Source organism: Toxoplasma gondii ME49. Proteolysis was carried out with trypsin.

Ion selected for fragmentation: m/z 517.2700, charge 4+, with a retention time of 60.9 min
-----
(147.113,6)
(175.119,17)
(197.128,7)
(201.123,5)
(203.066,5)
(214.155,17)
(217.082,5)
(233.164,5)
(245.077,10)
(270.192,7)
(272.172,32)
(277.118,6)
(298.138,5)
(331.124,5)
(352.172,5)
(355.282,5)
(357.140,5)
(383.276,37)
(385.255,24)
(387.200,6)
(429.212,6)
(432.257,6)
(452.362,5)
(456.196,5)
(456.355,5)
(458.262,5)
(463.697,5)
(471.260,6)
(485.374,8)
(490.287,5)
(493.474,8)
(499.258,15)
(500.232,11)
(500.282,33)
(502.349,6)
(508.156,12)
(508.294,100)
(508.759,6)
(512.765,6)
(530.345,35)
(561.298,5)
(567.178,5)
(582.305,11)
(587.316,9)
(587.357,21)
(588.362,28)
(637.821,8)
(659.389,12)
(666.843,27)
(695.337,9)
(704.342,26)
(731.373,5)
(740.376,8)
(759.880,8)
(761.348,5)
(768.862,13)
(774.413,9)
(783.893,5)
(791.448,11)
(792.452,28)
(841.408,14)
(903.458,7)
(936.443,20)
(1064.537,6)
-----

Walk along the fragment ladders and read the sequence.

A precursor at m/z 517.2700 with charge 4+ means a neutral mass of 2065.051 Da.

Here is the y series, read from the C-terminus and starting from water plus a proton (19.018):
y1 175.119: +156.101 = R
y2 272.172: +97.053 = P
y3 385.255: +113.083 = L/I
y4 500.282: +115.027 = D
y5 587.316: +87.034 = S
y? 936.443: +349.127 = a gap, perhaps W + Y
y? 1064.537: +128.094 = K
From the last y ion to the whole peptide (MH+): 1001.52 = an unassigned stretch

Take a proton (1.007) as the start and read the b series from the N-terminus:
b2 270.192: +269.185 = a gap, perhaps L/I + R
b3 383.276: +113.084 = L/I
b4 530.345: +147.069 = F
b5 659.389: +129.044 = E
b6 774.413: +115.024 = tentatively D
b7 903.458: +129.045 = E

Between the cleavages of b 903.458 and y 1064.537, by the precursor mass: 99.07 = V

Combined: [269.185 Da]LFE[115.024 Da]EVK[349.127 Da]SDLPR. These steps give only the mass of each gap. Read L as L or I.

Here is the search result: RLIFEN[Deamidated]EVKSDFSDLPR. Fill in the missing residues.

269.185 Da is RL, whose residues add up to 269.185.
115.024 Da is N[Deamidated], whose residues add up to 115.027.
349.127 Da is SDF, whose residues add up to 349.127.
Whole peptide: calculated 2065.048 Da, measured 2065.051.

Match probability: 99%
Interpreted peaks: 383.276 -> b3, 530.345 -> b4, 500.282 -> y4, 272.172 -> y2, 666.843 -> b11++, 704.342 -> y12++, 385.255 -> y3, 936.443 -> y8, 175.119 -> y1, 841.408 -> b14++, 768.862 -> y13++, 659.389 -> b5, 582.305 -> y10++, 245.077 -> int(EN[Deamidated]), 695.337 -> y12-H2O++, 774.413 -> b6, 587.316 -> y5, 637.821 -> y11-H2O++, 740.376 -> b12++, 270.192 -> b2, 903.458 -> b7, 512.765 -> parent-H2O++++, 277.118 -> int(FE), 1064.537 -> y9, 502.349 -> a4, 783.893 -> b13++, 731.373 -> b12-H2O++, 355.282 -> a3, 217.082 -> int(EN[Deamidated]-CO), 203.066 -> int(SD)